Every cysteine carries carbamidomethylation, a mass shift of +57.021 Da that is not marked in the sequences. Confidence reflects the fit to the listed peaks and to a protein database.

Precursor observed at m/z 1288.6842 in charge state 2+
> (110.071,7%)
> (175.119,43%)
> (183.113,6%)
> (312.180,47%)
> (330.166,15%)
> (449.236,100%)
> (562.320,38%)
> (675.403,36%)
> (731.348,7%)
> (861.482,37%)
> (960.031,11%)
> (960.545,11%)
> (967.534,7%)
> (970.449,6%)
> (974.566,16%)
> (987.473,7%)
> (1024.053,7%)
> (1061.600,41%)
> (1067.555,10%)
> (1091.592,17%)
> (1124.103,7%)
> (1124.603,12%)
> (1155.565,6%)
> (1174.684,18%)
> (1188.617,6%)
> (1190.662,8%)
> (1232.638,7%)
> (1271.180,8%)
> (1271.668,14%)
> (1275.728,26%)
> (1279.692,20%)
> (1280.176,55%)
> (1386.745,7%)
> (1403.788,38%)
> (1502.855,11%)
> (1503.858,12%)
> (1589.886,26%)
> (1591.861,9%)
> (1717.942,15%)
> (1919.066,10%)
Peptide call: LSELSNSQQSVQTLSLWLIHHR
ID confidence: confident, 99%
Calculated mass: 2575.3507 Da | Matched intensity: 84% | Bonds covered: 19 of 21 | Order not fixed by the main ion series: L1-S2, N6-S7
Fragment matches:
> (110.071,7%) <Imm-H>
> (175.119,43%) <y1>
> (183.113,6%) <b2-H2O>
> (312.180,47%) <y2>
> (330.166,15%) <b3>
> (449.236,100%) <y3>
> (562.320,38%) <y4>
> (675.403,36%) <y5>
> (731.348,7%) <b7>
> (861.482,37%) <y6>
> (960.031,11%) <?>
> (960.545,11%) <?>
> (967.534,7%) <?>
> (970.449,6%) <b9-NH3>
> (974.566,16%) <y7>
> (987.473,7%) <b9>
> (1024.053,7%) <y17++>
> (1061.600,41%) <y8>
> (1067.555,10%) <y18++>
> (1091.592,17%) <?>
> (1124.103,7%) <y19++>
> (1124.603,12%) <y19++ isotope>
> (1155.565,6%) <b11-H2O>
> (1174.684,18%) <y9>
> (1188.617,6%) <y20++>
> (1190.662,8%) <?>
> (1232.638,7%) <?>
> (1271.180,8%) <?>
> (1271.668,14%) <?>
> (1275.728,26%) <y10>
> (1279.692,20%) <?>
> (1280.176,55%) <parent-NH3++>
> (1386.745,7%) <?>
> (1403.788,38%) <y11>
> (1502.855,11%) <y12>
> (1503.858,12%) <y12 isotope>
> (1589.886,26%) <y13>
> (1591.861,9%) <?>
> (1717.942,15%) <y14>
> (1919.066,10%) <?>

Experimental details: The specimen is from Homo sapiens. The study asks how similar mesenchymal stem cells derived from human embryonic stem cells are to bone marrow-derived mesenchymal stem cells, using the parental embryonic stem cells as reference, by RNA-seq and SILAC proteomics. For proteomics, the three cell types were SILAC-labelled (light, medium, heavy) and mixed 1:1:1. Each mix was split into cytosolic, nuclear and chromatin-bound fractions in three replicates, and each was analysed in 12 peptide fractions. The sample: material: cultured cells; method: SILAC triplex (light, medium, heavy), Q Exactive HCD DDA; mixed cell types: embryonic stem cells, embryonic stem cell-derived MSC, bone marrow-derived MSC; extract: nuclear protein fraction; fraction: 9. Digestion was done with trypsin. Fragmentation was done with HCD.